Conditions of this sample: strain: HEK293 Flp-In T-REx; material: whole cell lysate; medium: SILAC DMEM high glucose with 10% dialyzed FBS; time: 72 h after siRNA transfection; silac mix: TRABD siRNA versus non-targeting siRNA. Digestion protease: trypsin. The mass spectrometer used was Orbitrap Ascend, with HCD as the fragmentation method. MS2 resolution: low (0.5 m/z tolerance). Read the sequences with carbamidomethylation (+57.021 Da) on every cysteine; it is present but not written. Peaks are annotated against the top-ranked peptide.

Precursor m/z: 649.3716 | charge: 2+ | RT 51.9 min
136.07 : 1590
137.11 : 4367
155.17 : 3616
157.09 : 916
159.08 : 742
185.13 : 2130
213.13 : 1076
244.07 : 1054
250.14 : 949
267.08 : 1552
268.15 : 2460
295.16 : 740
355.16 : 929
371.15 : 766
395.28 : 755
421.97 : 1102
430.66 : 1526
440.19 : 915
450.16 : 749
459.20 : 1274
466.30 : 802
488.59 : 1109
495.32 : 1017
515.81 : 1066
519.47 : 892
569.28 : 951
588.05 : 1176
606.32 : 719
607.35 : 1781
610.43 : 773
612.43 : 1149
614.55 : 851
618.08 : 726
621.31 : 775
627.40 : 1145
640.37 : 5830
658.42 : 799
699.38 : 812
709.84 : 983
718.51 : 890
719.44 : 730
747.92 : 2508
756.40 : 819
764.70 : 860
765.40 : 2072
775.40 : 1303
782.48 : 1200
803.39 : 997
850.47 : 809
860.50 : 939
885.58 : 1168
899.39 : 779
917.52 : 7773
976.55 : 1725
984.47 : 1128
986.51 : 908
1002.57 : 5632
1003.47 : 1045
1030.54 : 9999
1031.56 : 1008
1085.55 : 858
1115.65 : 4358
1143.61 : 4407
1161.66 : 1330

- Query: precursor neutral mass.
  Result 1296.729 Da; calc: (m/z − 1.00728) × 2.

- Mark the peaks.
  155.17 y1+, 495.32 y5+, 658.42 y6+, 1030.54 y10+, 569.28 b5+, 803.39 b7+, 860.50 b8+, 917.52 b9+, 1143.61 b11+, 137.11 y1-H2O+, 250.14 b2-H2O+, 899.39 b9-H2O+, 775.40 a7+, 1002.57 a10+, 1115.65 a11+, 268.15 b2+ or y2+, 515.81 y10++ or b10++, 136.07 immonium Y, 1031.56 y10+ isotope

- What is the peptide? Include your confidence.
  R(+10.01)TPFGAYGGLLK(+8.01)
Match confidence: firm, 99%